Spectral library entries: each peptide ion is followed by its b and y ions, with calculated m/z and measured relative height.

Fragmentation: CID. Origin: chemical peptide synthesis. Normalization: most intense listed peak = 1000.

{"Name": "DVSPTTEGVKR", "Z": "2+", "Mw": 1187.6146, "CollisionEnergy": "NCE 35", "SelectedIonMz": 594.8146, "mz_values": [175.119, 215.103, 302.135, 303.214, 395.725, 444.251, 459.304, 487.767, 537.301, 588.346, 689.394, 730.325, 790.442, 886.415, 887.495, 974.527], "intensity_values": [20, 60, 50, 20, 40, 810, 100, 1000, 430, 40, 80, 20, 50, 20, 260, 130], "annotation": ["y1", "b2", "b3", "y2", "y7²⁺", "y8²⁺", "y4", "y9²⁺", "y10²⁺", "y5", "y6", "b7", "y7", "b9", "y8", "y9"]}

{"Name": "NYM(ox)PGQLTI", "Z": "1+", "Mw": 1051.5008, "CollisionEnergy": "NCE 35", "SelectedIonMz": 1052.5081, "mz_values": [425.149, 628.366, 707.282, 775.402, 820.366, 921.413, 938.465], "intensity_values": [30, 1000, 100, 200, 310, 200, 30], "annotation": ["b3", "y6", "b6", "y7", "b7", "b8", "y8"]}

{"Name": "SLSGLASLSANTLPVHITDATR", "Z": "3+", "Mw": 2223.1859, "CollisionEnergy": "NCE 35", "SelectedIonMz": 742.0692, "mz_values": [347.204, 407.214, 458.261, 462.231, 505.275, 529.298, 561.817, 563.278, 612.341, 616.330, 669.362, 676.362, 704.881, 729.414, 748.397, 804.939, 813.421, 816.446, 848.455, 883.973, 887.483, 912.490, 940.515, 969.026, 1009.543, 1012.542, 1102.574, 1215.658], "intensity_values": [50, 90, 50, 20, 1000, 60, 120, 60, 30, 40, 120, 70, 140, 50, 150, 280, 50, 40, 700, 870, 20, 10, 100, 220, 190, 550, 40, 150], "annotation": ["y3", "y7²⁺", "b5", "y4", "y9²⁺", "b6", "y10²⁺", "y5", "y11²⁺", "b7", "y12²⁺", "y6", "y13²⁺", "b8", "y14²⁺", "y15²⁺", "y7", "b9", "y16²⁺", "y17²⁺", "b10", "y8", "y18²⁺", "y19²⁺", "y9", "y20²⁺", "b12", "b13"]}

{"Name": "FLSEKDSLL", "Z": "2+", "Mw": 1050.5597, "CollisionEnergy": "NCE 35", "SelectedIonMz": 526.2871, "mz_values": [245.186, 261.160, 348.192, 396.211, 447.245, 452.753, 460.740, 477.234, 575.340, 605.329, 704.383, 720.356, 791.415, 807.388, 904.499, 920.472], "intensity_values": [10, 280, 30, 10, 120, 30, 80, 20, 40, 20, 50, 10, 1000, 50, 20, 260], "annotation": ["y2", "b2", "b3", "y7²⁺", "y4", "y8²⁺", "b8²⁺", "b4", "y5", "b5", "y6", "b6", "y7", "b7", "y8", "b8"]}

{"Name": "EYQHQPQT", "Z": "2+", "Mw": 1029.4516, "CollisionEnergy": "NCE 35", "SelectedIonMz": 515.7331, "mz_values": [345.177, 392.175, 456.204, 473.235, 558.231, 610.294, 686.289, 738.353, 911.401], "intensity_values": [233, 367, 1000, 33, 33, 67, 200, 67, 33], "annotation": ["y3", "b6²⁺", "b7²⁺", "y4", "b4", "y5", "b5", "y6", "b7"]}

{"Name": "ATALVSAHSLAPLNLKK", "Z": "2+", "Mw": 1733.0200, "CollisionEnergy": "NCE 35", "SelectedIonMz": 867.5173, "mz_values": [275.208, 357.213, 388.292, 419.725, 448.800, 456.282, 492.316, 502.335, 511.785, 543.314, 560.311, 596.364, 614.351, 615.419, 616.854, 639.880, 673.875, 689.414, 712.472, 730.417, 745.956, 751.410, 781.475, 783.509, 794.464, 831.999, 838.442, 896.593, 951.526, 983.625, 1022.563, 1119.616, 1120.684, 1191.721, 1232.700, 1278.753, 1346.743, 1377.821, 1459.827, 1490.905, 1561.942, 1587.922], "intensity_values": [20, 60, 30, 10, 10, 60, 30, 70, 30, 40, 40, 70, 60, 50, 40, 90, 50, 130, 680, 130, 60, 230, 110, 410, 80, 80, 570, 210, 290, 430, 1000, 40, 550, 210, 90, 480, 150, 120, 240, 20, 10, 60], "annotation": ["y2", "b4", "y3", "b9²⁺", "y8²⁺", "b5", "y9²⁺", "y4", "b11²⁺", "b6", "b12²⁺", "y11²⁺", "b7", "y5", "b13²⁺", "y12²⁺", "b14²⁺", "y13²⁺", "y6", "b15²⁺", "y14²⁺", "b8", "y15²⁺", "y7", "b16²⁺", "y16²⁺", "b9", "y8", "b10", "y9", "b11", "b12", "y10", "y11", "b13", "y12", "b14", "y13", "b15", "y14", "y15", "b16"]}